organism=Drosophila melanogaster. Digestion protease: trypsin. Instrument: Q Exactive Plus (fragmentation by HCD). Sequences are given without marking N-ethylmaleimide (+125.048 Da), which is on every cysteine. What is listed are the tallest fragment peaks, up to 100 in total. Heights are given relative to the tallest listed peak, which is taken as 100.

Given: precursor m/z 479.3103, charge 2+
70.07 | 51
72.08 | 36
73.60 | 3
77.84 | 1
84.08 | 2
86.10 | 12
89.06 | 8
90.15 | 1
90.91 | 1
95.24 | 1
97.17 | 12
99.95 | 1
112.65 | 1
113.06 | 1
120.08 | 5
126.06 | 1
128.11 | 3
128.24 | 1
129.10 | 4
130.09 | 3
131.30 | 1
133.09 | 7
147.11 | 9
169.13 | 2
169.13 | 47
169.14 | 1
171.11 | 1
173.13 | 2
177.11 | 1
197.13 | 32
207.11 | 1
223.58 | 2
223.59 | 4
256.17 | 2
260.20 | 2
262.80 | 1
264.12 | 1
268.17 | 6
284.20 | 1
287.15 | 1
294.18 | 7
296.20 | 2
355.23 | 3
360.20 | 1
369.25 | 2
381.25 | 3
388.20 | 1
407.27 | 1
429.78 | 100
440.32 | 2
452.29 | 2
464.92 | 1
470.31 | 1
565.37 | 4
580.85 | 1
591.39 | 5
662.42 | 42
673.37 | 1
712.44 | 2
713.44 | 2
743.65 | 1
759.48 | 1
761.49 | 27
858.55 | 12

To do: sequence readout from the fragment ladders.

For the precursor at m/z 479.3103 in charge state 2+, the neutral mass is 956.606 Da.

y series, read from the C-terminus, starting from water plus a proton (19.018):
y1 147.11: +128.09 = K
y2 294.18: +147.07 = F
y3 407.27: +113.09 = L/I
y5 591.39: +184.12 = a gap, perhaps A + L/I
y6 662.42: +71.03 = A
y7 761.49: +99.07 = V
y8 858.55: +97.06 = P
Final y -> MH+: 99.06 = V

Take a proton (1.007) as the start and read the b series from the N-terminus:
b2 197.13: +196.12 = a gap, perhaps P + V
b3 296.20: +99.07 = V

So far the sequence reads VPVA{184.12}LFK, with masses in place of the unread parts. I and L are not distinguished.

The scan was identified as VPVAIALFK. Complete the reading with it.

Gap 184.12 -> IA (184.121)
Its calculated mass is 956.606 Da, and the precursor gives 956.606.

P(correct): 0.99
Interpreted peaks: 70.07 = immonium P, 72.08 = immonium V, 84.08 = immonium K-NH3, 86.10 = immonium L/I, 120.08 = immonium F, 129.10 = y1-H2O, 130.09 = y1-NH3, 147.11 = y1, 169.13 = a2, 171.11 = VA internal, 197.13 = b2, 256.17 = AIA internal, 268.17 = PVA internal, 284.20 = VAI internal, 294.18 = y2, 296.20 = b3, 355.23 = VAIA internal, 369.25 = AIAL internal, 381.25 = y7(2+), 407.27 = y3, 429.78 = y8(2+), 452.29 = PVAIA internal, 470.31 = precursor-H2O(2+), 565.37 = PVAIAL internal, 591.39 = y5, 662.42 = y6, 761.49 = y7, 858.55 = y8